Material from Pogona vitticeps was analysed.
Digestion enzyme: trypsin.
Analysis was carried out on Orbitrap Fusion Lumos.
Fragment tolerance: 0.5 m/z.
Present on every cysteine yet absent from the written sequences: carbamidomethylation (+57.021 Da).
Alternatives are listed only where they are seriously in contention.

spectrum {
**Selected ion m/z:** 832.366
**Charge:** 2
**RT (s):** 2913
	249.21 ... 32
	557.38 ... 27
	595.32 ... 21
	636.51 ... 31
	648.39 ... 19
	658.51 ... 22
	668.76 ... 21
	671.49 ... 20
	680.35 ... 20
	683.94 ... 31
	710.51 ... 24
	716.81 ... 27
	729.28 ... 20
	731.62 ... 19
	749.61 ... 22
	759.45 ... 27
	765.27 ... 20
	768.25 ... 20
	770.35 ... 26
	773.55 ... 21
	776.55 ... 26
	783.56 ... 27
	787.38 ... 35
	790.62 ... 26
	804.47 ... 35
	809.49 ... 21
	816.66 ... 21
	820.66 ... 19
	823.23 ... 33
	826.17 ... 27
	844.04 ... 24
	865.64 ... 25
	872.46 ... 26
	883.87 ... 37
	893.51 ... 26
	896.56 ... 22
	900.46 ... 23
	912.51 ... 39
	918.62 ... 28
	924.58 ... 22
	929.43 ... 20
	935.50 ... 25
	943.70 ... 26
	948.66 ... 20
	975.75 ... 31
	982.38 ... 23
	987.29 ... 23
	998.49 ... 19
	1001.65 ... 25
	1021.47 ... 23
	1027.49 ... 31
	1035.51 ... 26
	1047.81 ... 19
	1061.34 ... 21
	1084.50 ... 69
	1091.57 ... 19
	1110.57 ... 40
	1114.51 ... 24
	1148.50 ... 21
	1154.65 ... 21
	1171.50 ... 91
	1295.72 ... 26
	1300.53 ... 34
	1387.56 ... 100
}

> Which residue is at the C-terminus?
R (arginine).

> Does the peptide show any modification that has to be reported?
Negative.

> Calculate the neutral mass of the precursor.
Computed: 1662.717 Da. Method: (m/z − 1.00728) × 2.

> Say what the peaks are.
249.21 [a2]; 595.32 [y4]; 823.23 [precursor-18^2]; 912.51 [y7]; 1027.49 [y8]; 1084.50 [y9]; 1171.50 [y10]; 1300.53 [y11]; 1387.56 [y12]

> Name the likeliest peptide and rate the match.
LYSESGDSTEFICR
Assignment confidence: firm, 99%

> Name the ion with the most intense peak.
What appears at m/z 1387.56 is y12, namely the last 12 residues (SESGDSTEFICR), charge 1+.

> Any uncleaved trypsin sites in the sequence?
No missed cleavages.

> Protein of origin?
Complement factor H-like (LOC110070307, A0ABM5G968), residues 901 to 914.